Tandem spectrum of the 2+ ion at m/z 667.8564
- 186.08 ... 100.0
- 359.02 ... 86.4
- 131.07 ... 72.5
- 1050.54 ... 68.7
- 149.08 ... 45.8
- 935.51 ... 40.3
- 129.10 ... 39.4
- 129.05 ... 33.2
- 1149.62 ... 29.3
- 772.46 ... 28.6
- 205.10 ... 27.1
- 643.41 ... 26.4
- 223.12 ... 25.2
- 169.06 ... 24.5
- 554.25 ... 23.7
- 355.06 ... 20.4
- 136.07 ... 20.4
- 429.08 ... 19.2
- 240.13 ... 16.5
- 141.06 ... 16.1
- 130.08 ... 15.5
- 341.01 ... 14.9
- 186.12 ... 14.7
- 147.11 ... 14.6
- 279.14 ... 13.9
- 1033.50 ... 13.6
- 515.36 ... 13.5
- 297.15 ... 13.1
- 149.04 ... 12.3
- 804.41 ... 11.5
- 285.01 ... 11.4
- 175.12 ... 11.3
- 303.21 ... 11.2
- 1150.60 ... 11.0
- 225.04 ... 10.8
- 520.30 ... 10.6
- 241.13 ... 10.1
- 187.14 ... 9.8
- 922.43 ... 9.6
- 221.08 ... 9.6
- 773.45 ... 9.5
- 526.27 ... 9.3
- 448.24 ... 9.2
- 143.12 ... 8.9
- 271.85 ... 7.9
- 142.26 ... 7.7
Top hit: ANVDYEQIVRK
Certainty: 99%
Modifications: none; Share of listed intensity explained: 42%; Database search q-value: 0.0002; Species: Arabidopsis thaliana; Neutral mass: 1333.698 Da; Order not fixed by the main ion series: A1-N2, I8-V9
Annotation: 129.10 (y1-H2O) | 130.08 (y1-NH3) | 136.07 (imm Y) | 147.11 (y1) | 169.06 (b2-NH3) | 186.08 (b2) | 303.21 (y2) | 515.36 (y4) | 643.41 (y5) | 772.46 (y6) | 935.51 (y7) | 1033.50 (y8-NH3) | 1050.54 (y8) | 1149.62 (y9)

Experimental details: This one is from Arabidopsis thaliana. The protease here was trypsin. The instrument in this experiment was Orbitrap Exploris 480; ions were fragmented by HCD.